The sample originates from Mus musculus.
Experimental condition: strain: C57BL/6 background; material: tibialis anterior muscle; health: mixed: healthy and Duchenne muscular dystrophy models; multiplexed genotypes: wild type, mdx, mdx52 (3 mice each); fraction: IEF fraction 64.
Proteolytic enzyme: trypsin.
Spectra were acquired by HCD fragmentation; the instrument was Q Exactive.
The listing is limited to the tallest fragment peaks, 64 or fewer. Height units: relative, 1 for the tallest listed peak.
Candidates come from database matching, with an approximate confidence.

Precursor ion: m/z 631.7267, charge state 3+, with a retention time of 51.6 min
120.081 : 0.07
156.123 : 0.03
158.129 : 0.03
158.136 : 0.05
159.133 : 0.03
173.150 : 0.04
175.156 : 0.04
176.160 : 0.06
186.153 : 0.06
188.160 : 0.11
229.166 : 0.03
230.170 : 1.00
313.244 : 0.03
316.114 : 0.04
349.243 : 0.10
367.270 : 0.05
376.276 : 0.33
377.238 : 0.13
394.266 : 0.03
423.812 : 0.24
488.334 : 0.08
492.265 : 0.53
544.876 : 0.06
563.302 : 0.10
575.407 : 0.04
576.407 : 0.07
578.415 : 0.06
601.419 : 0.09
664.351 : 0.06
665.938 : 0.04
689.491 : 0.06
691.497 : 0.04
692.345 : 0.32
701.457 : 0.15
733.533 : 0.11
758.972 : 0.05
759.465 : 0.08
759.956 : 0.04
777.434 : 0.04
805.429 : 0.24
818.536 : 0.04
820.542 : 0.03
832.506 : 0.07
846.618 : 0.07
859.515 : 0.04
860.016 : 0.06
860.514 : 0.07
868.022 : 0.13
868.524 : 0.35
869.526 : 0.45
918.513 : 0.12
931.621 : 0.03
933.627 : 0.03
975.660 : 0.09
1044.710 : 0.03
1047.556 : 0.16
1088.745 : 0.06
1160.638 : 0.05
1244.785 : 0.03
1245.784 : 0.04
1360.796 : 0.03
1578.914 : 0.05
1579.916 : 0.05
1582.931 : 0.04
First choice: [TMT6plex]-FDAELLEIK[TMT6plex]K[TMT6plex]
Chance of being right: 0.99
Not ruled out: none found
Chemical formula: C80[13C]12H152N15[15N]3O23
Calculated monoisotopic mass: 1892.1591 Da
Mass error: -0.5 ppm
Bonds covered: 9 of 9
Source protein: RWD domain-containing protein 1 (Rwdd1, Q9CQK7)
Peak annotations:
120.081: F immonium
230.170: tag ion
316.114: int(DAE)
349.243: a(1)
367.270: y(2)^2+
376.276: y(1)
377.238: b(1)
423.812: y(3)^2+
488.334: y(4)^2+
492.265: b(2)
544.876: y(5)^2+
563.302: b(3)
601.419: y(6)^2+
664.351: a(4)
665.938: y(7)^2+
692.345: b(4)
701.457: y(8)^2+
733.533: y(2)
758.972: y(9)^2+
777.434: a(5)
805.429: b(5)
846.618: y(3)
918.513: b(6)
975.660: y(4)
1047.556: b(7)
1088.745: y(5)
1160.638: b(8)